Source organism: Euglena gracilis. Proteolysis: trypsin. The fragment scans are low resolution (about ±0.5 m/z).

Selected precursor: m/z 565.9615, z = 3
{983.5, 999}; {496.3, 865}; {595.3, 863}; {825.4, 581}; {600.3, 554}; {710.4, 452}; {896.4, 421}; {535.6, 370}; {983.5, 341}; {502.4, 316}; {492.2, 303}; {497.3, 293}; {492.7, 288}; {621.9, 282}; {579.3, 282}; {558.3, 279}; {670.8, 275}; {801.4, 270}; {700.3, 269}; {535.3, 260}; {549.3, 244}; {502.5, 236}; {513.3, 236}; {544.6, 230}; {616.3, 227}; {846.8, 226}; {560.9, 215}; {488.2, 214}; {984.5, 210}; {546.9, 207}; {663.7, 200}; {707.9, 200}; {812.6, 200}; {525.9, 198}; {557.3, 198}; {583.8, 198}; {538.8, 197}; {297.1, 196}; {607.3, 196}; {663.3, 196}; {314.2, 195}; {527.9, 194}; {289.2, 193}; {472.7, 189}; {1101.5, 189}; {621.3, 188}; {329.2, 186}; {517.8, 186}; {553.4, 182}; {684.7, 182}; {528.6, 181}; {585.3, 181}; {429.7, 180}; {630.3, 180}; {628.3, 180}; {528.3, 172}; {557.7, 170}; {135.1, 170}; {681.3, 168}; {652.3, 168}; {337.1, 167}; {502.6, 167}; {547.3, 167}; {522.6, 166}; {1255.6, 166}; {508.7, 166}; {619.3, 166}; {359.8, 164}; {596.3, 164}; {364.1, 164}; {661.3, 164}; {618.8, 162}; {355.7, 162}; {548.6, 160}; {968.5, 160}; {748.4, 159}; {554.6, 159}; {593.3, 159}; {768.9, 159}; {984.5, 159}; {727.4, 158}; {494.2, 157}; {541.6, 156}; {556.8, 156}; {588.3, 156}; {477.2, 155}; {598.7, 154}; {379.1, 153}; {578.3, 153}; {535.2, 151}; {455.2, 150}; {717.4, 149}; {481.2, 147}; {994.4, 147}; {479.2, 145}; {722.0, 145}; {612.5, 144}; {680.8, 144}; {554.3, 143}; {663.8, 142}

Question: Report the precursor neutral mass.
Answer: By the relation M = (m/z − 1.00728) × 3, M is 1694.863 Da.

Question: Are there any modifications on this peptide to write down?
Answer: Yes, specifically a diglycine remnant of ubiquitin on K1.

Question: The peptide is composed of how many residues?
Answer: It has 15 residues.

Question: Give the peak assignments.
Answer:
- y4, 496.3
- y5 +V, 595.3
- y6 +D, 710.4
- y7 +D, 825.4
- y8 +A, 896.4
- y9 +S, 983.5
- y9++, 492.2
- y10++ +I, 549.3
- y12++ +AS, 628.3
- y13++ +A, 663.3
- y14++ +Q, 727.4
- b4, 513.3
- b5 +S, 600.3
- b10, 1101.5
- b9-H2O, 968.5
- y4 isotope, 497.3
- y5 isotope, 596.3

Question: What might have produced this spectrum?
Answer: K(+114.04)QAASISADDVHALR (firm)

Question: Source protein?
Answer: Calcium ion binding protein (B5THA4), residues 174 to 188.

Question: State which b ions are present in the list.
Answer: b4, b5 and b10.

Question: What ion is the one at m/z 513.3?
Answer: m/z 513.3 is labelled b4, which refers to the first 4 residues (KQAA), charge 1+.

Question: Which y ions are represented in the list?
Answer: y4, y5, y6, y7, y8, y9, y10, y12, y13 and y14.